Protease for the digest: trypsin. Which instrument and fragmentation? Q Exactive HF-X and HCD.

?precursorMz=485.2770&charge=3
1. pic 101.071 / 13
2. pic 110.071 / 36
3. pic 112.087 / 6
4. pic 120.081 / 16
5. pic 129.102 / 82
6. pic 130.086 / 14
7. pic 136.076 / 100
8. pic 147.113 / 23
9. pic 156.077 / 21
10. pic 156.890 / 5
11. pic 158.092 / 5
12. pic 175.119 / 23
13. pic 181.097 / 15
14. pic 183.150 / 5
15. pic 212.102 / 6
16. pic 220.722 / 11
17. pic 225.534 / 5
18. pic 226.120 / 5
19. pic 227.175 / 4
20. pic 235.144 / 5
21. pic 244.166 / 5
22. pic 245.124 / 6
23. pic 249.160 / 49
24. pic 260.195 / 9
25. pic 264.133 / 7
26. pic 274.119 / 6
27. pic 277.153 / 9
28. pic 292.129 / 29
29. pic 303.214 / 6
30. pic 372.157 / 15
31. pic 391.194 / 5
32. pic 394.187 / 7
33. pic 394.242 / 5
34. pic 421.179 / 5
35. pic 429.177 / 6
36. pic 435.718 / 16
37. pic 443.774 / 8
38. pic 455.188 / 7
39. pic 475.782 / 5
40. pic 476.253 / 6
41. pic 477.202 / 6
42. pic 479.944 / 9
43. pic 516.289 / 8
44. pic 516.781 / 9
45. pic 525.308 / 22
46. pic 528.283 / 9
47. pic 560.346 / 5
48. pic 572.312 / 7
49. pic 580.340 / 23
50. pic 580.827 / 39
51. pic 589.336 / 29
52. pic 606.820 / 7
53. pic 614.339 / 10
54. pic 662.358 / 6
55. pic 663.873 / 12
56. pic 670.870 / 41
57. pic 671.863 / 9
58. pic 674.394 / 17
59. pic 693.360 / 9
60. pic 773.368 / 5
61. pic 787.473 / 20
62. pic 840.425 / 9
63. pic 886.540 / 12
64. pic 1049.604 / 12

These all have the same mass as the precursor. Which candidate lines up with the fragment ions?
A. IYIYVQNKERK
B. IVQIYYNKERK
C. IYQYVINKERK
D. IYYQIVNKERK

C

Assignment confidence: almost certain
Labelled peaks:
- 101.071: Q immonium
- 112.087: R-NH3 immonium
- 129.102: y1-H2O
- 130.086: y1-NH3
- 136.076: Y immonium
- 147.113: y1
- 249.160: a2
- 264.133: int YQ-CO
- 277.153: b2
- 292.129: int YQ
- 303.214: y2
- 391.194: int QYV
- 394.242: y6²⁺
- 443.774: y7²⁺
- 455.188: int YQY
- 525.308: y8²⁺
- 560.346: y4
- 580.340: y9-H2O²⁺
- 580.827: y9-NH3²⁺
- 589.336: y9²⁺
- 662.358: y10-NH3²⁺
- 670.870: y10²⁺
- 674.394: y5
- 787.473: y6
- 886.540: y7
- 1049.604: y8